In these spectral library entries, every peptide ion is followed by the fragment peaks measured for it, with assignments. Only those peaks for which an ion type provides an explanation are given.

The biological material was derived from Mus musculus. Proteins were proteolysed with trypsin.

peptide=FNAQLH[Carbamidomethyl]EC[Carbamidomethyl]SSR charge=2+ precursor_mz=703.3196
1405.631 | 100 prec
832.346 | 21 y6
945.423 | 10 y7
638.260 | 9 y5
1241.548 | 6 y10-NH3
572.762 | 5 y9++
1073.489 | 3 y8
444.182 | 2 b4-NH3
768.371 | 2 b6
694.791 | 2 prec-NH3++
1144.514 | 2 y9
262.149 | 2 y2
546.302 | 2 a5
574.302 | 1 b5
349.185 | 1 y3
1056.453 | 1 y8-NH3
509.213 | 1 y4
1231.538 | 1 b10
Estimated confidence: 0.90

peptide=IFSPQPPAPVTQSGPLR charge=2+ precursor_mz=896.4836
1219.671 | 100 y12
1791.965 | 90 prec
1444.773 | 39 y14
1531.823 | 25 y15
766.409 | 23 y15++
954.530 | 9 y9
665.352 | 7 y13-H2O++
573.313 | 5 b5
1122.610 | 4 y11
545.305 | 4 a5
758.422 | 4 y7
555.290 | 3 b5-H2O
857.478 | 3 y8
714.380 | 3 y14-NH3++
442.267 | 3 y4
838.445 | 3 b8
887.988 | 3 prec-NH3++
750.394 | 2 b7-NH3
445.240 | 2 b4
1347.735 | 2 y13
1025.555 | 2 y10
Estimated confidence: 0.99

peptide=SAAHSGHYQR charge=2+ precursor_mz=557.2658
747.355 | 100 y6
884.416 | 24 y7
660.327 | 22 y5
730.331 | 17 y6-NH3
955.448 | 16 y8
548.260 | 11 prec-H2O++
433.712 | 9 y7-H2O++
866.396 | 9 y7-H2O
648.292 | 9 b7
603.303 | 9 y4
643.294 | 8 y5-NH3
939.406 | 5 b9
1008.483 | 5 y9-H2O
Estimated confidence: 0.99